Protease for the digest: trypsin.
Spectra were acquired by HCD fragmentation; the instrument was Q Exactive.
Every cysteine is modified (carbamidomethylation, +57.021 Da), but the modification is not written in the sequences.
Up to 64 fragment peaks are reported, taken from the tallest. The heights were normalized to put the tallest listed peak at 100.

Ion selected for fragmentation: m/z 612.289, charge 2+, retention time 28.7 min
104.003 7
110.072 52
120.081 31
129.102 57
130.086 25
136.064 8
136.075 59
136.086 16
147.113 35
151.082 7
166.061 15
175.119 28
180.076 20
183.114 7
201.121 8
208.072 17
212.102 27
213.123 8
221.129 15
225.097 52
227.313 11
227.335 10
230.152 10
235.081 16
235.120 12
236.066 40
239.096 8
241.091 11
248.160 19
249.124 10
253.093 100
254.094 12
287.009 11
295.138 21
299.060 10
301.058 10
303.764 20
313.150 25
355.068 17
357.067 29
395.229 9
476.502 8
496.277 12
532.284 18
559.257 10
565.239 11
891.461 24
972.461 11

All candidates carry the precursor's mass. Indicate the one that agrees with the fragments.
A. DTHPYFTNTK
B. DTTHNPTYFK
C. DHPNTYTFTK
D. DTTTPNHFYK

Option C. Matched b and y ions by option: 2 for A, 1 for B, 6 for C and 1 for D.

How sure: 0.99
Fragment assignments: 147.113 -> y(1); 248.160 -> y(2); 395.229 -> y(3); 496.277 -> y(4); 253.093 -> b(2); 565.239 -> b(5); 129.102 -> y(1)-18; 130.086 -> y(1)-17; 230.152 -> y(2)-18; 235.081 -> b(2)-18; 225.097 -> a(2); 212.102 -> internal PN; 221.129 -> internal TF-28; 235.120 -> internal HP; 249.124 -> internal TF; 295.138 -> internal PNT-18; 313.150 -> internal PNT; 110.072 -> imm(H); 120.081 -> imm(F); 136.075 -> imm(Y)